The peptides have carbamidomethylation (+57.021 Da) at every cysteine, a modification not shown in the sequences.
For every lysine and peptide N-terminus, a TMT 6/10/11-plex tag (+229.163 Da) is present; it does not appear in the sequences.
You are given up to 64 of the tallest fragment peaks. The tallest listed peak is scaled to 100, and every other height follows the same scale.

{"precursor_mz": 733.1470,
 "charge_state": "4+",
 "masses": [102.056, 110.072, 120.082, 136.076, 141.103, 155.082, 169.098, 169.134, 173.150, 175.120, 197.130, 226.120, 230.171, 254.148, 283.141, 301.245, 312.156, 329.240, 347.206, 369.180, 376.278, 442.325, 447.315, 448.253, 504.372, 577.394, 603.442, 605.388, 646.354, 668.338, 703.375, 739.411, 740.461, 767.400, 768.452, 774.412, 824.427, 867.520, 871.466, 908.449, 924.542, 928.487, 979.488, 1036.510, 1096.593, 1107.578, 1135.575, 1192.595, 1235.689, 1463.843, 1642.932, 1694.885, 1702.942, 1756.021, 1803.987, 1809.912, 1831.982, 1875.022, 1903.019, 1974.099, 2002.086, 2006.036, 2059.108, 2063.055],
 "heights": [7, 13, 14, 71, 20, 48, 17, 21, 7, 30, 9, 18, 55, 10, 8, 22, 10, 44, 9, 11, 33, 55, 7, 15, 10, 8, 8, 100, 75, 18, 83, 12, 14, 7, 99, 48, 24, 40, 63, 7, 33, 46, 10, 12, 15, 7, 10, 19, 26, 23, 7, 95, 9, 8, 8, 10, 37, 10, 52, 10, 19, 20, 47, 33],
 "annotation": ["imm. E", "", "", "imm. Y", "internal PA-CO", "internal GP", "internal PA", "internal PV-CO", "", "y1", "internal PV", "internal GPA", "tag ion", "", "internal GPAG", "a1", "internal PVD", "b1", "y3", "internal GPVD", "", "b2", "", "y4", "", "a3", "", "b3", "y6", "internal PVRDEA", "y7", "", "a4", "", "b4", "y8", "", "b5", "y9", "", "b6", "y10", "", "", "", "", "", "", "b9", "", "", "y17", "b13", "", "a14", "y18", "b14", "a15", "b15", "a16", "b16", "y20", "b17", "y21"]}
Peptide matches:
* VIYYVGPVDPVRDEAVGPAGPTTATR: 0.99
Theoretical neutral mass: 2928.5548 Da
Explained intensity: 85%
Backbone bonds with an ion: 19 of 25
Protein: Fumarate hydratase class I (fumA, Q0K8Q6)
Position in protein: 372-397
Taxon: Cupriavidus necator
Observed mass: 2928.559 Da

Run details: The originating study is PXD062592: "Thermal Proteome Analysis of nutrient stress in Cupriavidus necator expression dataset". This one is from Cupriavidus necator H16. Conditions of this sample: strain: H16; material: cells. Digestion enzyme: trypsin. Tandem mass spectra were obtained on Q Exactive. Peaks come from MaxQuant's processed lists, in which most multiply charged fragments are given as 1+.